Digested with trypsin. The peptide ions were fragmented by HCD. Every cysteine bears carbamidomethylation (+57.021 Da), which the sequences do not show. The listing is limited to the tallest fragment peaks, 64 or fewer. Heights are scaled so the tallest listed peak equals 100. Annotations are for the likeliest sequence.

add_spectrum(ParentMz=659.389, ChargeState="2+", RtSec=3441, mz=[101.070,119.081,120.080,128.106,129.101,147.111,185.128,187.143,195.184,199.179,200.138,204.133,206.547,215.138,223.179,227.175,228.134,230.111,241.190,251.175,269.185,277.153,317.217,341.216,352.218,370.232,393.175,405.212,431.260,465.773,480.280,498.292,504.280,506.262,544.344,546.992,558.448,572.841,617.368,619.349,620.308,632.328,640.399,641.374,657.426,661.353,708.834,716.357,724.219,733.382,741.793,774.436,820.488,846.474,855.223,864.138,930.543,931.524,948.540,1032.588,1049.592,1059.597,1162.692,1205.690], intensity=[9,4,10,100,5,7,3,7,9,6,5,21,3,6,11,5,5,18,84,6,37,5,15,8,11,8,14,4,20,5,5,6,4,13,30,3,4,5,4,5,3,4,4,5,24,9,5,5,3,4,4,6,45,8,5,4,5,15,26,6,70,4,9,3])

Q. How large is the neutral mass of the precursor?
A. 1316.763 Da, which is the difference m/z − 1.00728 multiplied by 2.

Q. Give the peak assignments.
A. 101.07 (Q immonium), 128.11 (a1), 129.10 (y1-18), 147.11 (y1), 187.14 (int(LT-28)), 199.18 (int(IL-28)), 200.14 (int(LN-28)), 204.13 (y2), 215.14 (int(LT)), 227.18 (int(IL)), 228.13 (int(LN)), 230.11 (int(TQ)), 241.19 (a2), 251.18 (b2-18), 269.19 (b2), 277.15 (int(YI)), 317.22 (y3), 341.22 (int(ILN)), 352.22 (b3-18), 370.23 (b3), 393.18 (int(TQY)), 405.21 (int(QYI)), 431.26 (y4), 480.28 (b4-18), 498.29 (b4), 504.28 (int(YILN)), 506.26 (int(LTQY)), 544.34 (y5), 572.84 (y10-18^2), 640.40 (y6-17), 657.43 (y6), 661.35 (b5), 774.44 (b6), 820.49 (y7), 931.52 (y8-17), 948.54 (y8), 1049.59 (y9), 1162.69 (y10)

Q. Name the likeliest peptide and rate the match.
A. [+42.0106]-LLTQYILNLGK [very high]